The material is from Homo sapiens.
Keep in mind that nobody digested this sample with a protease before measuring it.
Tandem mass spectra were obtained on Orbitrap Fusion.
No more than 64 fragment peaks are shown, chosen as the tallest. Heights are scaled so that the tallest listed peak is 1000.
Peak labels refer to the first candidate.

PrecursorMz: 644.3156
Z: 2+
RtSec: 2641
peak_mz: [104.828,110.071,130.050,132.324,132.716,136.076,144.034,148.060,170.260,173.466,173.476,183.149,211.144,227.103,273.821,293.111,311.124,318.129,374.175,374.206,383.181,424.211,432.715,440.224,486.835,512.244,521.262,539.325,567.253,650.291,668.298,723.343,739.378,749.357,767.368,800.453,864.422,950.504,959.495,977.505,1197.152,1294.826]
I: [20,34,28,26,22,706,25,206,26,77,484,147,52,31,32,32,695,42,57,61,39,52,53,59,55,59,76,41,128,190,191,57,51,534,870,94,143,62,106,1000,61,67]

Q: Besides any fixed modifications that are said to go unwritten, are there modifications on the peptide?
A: No, none to report.

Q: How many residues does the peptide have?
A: 12 residues in total.

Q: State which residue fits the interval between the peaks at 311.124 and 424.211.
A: The distance between the peaks is 113.087, which fits the residue mass of leucine or isoleucine (L/I), 113.084.

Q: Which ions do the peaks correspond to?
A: 110.071 is H immonium | 130.050 is y1-H2O | 136.076 is Y immonium | 148.060 is y1 | 183.149 is int PI-CO | 211.144 is int PI | 293.111 is y2-H2O | 311.124 is y2 | 374.206 is int PIY | 424.211 is y3 | 432.715 is b9++ | 521.262 is y4 | 567.253 is b6 | 650.291 is b7-H2O | 668.298 is b7 | 739.378 is a8 | 749.357 is b8-H2O | 767.368 is b8 | 864.422 is b9 | 977.505 is b10

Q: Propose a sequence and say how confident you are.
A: GDGVTHTVPIYE - high

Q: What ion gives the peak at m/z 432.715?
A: m/z: 432.715 | Ion: b9++ | Description: the first 9 residues (GDGVTHTVP), charge 2+

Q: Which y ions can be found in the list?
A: y1, y2, y3 and y4.

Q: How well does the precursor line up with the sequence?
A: Theoretical m/z = 644.3144, thus error = +1.8 ppm.

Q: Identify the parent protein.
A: Actin, cytoplasmic 2 (ACTG1, P63261), residues 156 to 167; the same sequence is also encoded elsewhere (other genes: 3).